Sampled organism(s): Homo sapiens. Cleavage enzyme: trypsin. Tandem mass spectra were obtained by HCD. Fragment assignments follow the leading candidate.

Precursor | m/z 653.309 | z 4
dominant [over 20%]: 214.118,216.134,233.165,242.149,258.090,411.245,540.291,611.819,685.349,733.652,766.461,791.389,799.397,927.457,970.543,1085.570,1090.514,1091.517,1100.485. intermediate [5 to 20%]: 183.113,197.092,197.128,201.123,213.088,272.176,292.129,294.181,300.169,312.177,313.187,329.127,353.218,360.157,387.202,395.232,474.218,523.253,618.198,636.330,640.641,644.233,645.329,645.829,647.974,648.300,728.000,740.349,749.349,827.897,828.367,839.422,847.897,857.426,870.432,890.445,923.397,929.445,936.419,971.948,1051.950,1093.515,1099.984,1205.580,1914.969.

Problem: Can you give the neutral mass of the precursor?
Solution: In daltons, 2609.207, from (m/z − 1.00728) × 4.

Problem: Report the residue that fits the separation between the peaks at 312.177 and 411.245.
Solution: For a gap of 99.068, the match is valine (V), with residue mass 99.068.

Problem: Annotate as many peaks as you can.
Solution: int(PV) = 197.128; int(PD) = 213.088; b2 = 216.134; int(PC(cam)) = 258.090; int(PVP) = 294.181; y2 = 312.177; b3 = 313.187; int(PC(cam)A) = 329.127; int(PDF) = 360.157; b4-17 = 395.232; y3 = 411.245; y4-17 = 523.253; y4 = 540.291; y10^2 = 611.819; int(PC(cam)AC(cam)E) = 618.198; y16^3 = 647.974; y11^2 = 685.349; y18^3 = 733.652; y6 = 766.461; y13^2 = 791.389; y8 = 970.543; y9 = 1085.570; y18^2 = 1099.984; b19^2 = 1100.485

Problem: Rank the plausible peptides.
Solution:
1. SKPVPC(cam)AC(cam)EPDFHDGFLLEVHR (99%)

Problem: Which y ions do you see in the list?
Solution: y2, y3, y4, y6, y8, y9, y10, y11, y13, y16 and y18.

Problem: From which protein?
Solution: Centrosomal protein of 76 kDa (CEP76, Q8TAP6), residues 149 to 170.

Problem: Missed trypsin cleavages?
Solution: There are none.

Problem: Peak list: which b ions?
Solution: b2, b3 and b19.